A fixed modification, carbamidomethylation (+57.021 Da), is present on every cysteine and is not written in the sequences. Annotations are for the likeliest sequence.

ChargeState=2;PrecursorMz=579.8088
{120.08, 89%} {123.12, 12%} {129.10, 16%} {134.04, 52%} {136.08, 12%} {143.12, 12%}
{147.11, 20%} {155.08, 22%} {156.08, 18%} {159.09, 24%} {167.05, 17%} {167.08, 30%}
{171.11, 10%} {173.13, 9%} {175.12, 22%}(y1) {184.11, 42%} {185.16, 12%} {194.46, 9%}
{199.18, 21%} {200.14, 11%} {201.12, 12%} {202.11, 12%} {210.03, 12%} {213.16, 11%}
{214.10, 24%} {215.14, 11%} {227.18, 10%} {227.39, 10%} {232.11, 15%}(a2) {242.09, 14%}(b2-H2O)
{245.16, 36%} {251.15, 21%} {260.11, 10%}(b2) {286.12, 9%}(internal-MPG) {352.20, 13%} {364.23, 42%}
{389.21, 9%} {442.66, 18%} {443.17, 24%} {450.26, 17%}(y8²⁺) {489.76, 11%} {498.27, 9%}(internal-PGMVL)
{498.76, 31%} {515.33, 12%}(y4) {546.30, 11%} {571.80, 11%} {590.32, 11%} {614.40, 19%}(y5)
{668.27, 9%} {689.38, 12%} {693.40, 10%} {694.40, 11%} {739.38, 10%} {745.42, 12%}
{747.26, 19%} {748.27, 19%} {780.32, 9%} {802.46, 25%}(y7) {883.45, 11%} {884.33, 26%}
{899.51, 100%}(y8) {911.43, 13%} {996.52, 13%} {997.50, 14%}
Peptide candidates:
1. QMPGMVLINR, 99%
Modified residues: none | Chemical formula: C49H87N15O13S2 | Calculated mass: 1157.6049 Da | Share of listed intensity explained: 21% | Backbone bonds with an ion: 5 of 9 | Protein's organism: Escherichia coli | Observed mass: 1157.603 Da

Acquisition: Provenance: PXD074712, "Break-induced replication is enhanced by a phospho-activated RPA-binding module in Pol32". The study's record names Escherichia coli and Saccharomyces cerevisiae. Sample details: material: recombinant Trx-Pol32 RBM (aa 248-264) fusion protein expressed in E. coli; treatment: in vitro kinase reaction with TAP-tagged Cdc7. The peptides result from digestion with trypsin. Instrument = Orbitrap Exploris 480; fragmentation = HCD.